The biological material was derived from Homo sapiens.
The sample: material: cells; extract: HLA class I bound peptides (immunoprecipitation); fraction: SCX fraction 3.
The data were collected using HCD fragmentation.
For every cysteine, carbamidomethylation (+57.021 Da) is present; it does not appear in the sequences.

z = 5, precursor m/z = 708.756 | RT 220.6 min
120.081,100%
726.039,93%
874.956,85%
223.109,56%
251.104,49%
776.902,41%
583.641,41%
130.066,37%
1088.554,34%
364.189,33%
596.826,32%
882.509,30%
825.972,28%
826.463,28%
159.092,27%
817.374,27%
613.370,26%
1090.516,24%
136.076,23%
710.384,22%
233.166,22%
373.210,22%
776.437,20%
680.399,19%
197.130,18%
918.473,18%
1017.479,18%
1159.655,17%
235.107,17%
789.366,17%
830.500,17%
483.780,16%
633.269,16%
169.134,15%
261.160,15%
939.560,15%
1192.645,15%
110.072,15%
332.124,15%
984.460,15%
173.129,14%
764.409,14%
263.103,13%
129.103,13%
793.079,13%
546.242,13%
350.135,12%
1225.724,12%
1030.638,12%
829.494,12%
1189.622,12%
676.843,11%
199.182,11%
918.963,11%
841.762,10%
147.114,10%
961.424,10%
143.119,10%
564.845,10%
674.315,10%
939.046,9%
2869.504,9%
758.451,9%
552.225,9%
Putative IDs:
- PYGPMSVGLDFSLPGMEHVYGIPEHADNLRLK, strong
Mods: none
Formula: C160H243N41O46S2
Bond coverage: 10 of 31
Protein match: Neutral alpha-glucosidase AB (GANAB, Q14697)
Residues: 238-269
Observed mass: 3538.744 Da
Residues whose order the peaks leave open: P1-M5, V7-G8, L9-D10, F11-L13, P14-I22, P23-E24, D27-L31
Ion assignments: 120.081 (imm F) | 726.039 (y19³⁺) | 1088.554 (y19²⁺) | 596.826 (y10²⁺) | 136.076 (imm Y) | 1017.479 (b10) | 789.366 (b8) | 483.780 (y8²⁺) | 633.269 (b6) | 1192.645 (y10) | 110.072 (imm H) | 332.124 (int. DFS-H2O) | 129.103 (y1-H2O) | 546.242 (b5) | 350.135 (int. DFS) | 829.494 (y7) | 841.762 (y22³⁺) | 147.114 (y1) | 758.451 (y6) | 552.225 (int. PGMEH)